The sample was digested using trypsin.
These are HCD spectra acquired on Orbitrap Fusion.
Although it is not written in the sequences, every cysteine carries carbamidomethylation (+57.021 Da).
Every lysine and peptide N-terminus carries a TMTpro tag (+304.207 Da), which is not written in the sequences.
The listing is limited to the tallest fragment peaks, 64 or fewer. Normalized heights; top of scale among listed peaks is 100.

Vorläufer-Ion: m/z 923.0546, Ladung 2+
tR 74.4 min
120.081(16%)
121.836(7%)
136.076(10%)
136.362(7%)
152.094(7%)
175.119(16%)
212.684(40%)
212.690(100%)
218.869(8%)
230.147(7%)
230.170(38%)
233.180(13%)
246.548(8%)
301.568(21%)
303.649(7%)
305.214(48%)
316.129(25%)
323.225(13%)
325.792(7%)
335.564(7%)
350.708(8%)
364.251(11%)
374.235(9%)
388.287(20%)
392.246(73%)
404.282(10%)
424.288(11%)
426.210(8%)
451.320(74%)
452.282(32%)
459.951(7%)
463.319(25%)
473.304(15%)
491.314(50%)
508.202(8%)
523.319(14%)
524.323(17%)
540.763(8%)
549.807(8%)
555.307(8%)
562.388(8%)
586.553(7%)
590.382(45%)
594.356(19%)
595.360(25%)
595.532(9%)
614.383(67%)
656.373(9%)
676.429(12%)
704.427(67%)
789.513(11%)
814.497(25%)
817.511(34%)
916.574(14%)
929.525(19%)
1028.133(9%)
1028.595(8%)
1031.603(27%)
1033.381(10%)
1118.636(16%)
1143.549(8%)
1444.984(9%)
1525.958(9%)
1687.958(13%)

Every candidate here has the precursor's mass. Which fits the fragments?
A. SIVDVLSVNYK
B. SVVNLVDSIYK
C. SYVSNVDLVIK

SVVNLVDSIYK, candidate B. In terms of matched b and y ions, the counts are 3 for A, 13 for B and 3 for C.

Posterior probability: 0.99
Interpreted peaks: 136.08 is immonium Y, 305.21 is intact tag, 364.25 is a1, 392.25 is b1, 451.32 is y1, 463.32 is a2, 473.30 is b2-H2O, 491.31 is b2, 562.39 is a3, 590.38 is b3, 614.38 is y2, 676.43 is a4, 704.43 is b4, 789.51 is a5, 814.50 is y4, 817.51 is b5, 916.57 is b6, 929.53 is y5, 1028.60 is y6, 1031.60 is b7, 1118.64 is b8